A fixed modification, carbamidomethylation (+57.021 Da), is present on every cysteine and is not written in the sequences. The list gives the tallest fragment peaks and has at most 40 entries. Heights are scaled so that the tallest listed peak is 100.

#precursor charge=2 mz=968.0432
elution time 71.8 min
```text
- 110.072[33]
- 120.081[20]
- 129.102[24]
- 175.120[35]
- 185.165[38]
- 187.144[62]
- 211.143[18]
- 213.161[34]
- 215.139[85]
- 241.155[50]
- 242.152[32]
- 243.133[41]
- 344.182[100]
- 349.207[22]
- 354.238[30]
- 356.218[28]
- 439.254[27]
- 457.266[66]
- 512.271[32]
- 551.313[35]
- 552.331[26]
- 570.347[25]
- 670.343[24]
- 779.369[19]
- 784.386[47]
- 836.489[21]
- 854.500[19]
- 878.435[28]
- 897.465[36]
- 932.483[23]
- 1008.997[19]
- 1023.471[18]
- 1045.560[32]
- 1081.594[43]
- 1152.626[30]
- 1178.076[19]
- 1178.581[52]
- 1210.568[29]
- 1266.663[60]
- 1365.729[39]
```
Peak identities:
y1-H2O: 129.102
int LV-CO: 185.165
a2: 187.144
int LV: 213.161
b2: 215.139
int LE: 243.133
b3: 344.182
y3: 349.207
int LEL: 356.218
b4-H2O: 439.254
b4: 457.266
y4: 512.271
b5-H2O: 552.331
b5: 570.347
y6: 670.343
y7: 784.386
b8-H2O: 836.489
b8: 854.500
y8: 897.465
y10: 1081.594
y11: 1152.626
y12: 1266.663
y13: 1365.729
Candidates:
  TLELLVNAIAINSAYTTK (prob. 99%)
Modified residues: none
Formula: C87H147N21O28
Precursor mass error: -0.3 ppm

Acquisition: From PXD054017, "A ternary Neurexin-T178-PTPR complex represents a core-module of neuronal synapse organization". The study covers Mus musculus and Rattus norvegicus. Sample details: genotype: T178B knockdown (shRNA); treatment: affinity purification with anti-PTPRS; method: Q Exactive HF-X, HCD top25. Cleaved with trypsin.